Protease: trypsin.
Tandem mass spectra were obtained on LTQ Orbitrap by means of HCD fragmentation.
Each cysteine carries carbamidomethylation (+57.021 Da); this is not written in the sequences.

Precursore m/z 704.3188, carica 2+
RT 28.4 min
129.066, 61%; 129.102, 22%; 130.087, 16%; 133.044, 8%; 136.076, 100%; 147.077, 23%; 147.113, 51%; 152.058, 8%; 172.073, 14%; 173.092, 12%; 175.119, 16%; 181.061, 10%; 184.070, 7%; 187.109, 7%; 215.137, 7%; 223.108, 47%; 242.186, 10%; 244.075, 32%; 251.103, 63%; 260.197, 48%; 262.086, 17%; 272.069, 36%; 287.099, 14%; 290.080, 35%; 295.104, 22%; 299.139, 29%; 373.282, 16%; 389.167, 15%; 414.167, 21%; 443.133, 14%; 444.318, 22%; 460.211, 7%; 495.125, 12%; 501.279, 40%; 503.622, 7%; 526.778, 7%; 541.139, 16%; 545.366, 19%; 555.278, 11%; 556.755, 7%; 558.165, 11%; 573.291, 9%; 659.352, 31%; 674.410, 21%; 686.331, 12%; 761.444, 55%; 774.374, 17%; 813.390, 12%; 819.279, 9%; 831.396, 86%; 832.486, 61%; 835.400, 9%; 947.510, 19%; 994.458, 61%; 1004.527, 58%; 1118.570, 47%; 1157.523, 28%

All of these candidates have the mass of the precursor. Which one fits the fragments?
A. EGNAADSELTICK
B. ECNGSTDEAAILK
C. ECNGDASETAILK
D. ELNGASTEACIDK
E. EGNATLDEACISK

Candidate C. b and y ions that find a matching peak: 1 for A, 8 for B, 12 for C, 2 for D and 1 for E.

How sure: 90%
Labelled peaks:
* 129.102 = y1-18
* 130.087 = y1-17
* 133.044 = Imm-C(cam)
* 147.113 = y1
* 242.186 = y2-18
* 260.197 = y2
* 262.086 = a2
* 272.069 = b2-18
* 287.099 = int(NGD)
* 290.080 = b2
* 373.282 = y3
* 389.167 = int(ASET)
* 443.133 = b4-18
* 444.318 = y4
* 545.366 = y5
* 558.165 = b5-18
* 674.410 = y6
* 761.444 = y7
* 832.486 = y8
* 947.510 = y9
* 1004.527 = y10
* 1118.570 = y11